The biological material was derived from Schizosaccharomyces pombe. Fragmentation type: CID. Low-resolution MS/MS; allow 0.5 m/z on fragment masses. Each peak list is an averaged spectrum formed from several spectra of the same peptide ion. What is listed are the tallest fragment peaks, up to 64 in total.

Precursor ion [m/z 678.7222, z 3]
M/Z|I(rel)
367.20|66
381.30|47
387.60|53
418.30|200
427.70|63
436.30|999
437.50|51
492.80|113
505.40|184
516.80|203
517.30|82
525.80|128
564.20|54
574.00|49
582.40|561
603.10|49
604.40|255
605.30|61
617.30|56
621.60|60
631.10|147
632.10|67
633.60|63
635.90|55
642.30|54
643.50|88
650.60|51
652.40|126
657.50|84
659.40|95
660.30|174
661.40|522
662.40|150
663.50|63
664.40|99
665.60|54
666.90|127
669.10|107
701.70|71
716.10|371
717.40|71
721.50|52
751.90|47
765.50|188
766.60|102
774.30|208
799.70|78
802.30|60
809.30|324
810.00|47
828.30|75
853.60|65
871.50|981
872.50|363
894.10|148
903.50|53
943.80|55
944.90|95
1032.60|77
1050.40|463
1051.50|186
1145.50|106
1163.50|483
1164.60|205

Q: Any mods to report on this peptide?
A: Negative.

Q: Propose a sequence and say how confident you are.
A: LPTEFLTTFLPGIVSGLTK 0.99

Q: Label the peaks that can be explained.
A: 418.30 y(4), 436.30 y(9)^2, 492.80 y(10)^2, 505.40 y(5), 516.80 b(9)-H2O^2, 525.80 b(9)^2, 582.40 b(10)^2, 604.40 y(6), 605.30 y(6) M+1, 631.10 b(11)^2, 659.40 b(12)^2, 716.10 b(13)^2, 717.40 y(7), 765.50 b(14)^2, 774.30 y(8), 802.30 b(7), 809.30 b(15)^2, 871.50 y(9), 872.50 y(9) M+1, 894.10 b(17)^2, 903.50 b(8), 944.90 b(18)^2, 1032.60 b(9)-H2O, 1050.40 b(9), 1051.50 b(9) M+1, 1163.50 b(10), 1164.60 b(10) M+1

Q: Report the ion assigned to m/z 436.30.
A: m/z 436.30 = y(9)^2; the last 9 residues (PGIVSGLTK), charge 2+.

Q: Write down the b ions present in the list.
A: b7, b8, b9, b10, b11, b12, b13, b14, b15, b17 and b18.

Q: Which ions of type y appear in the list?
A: y4, y5, y6, y7, y8, y9 and y10.

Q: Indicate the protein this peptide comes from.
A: TEL2-interacting protein 1 (tti1, O94600), residues 204 to 222.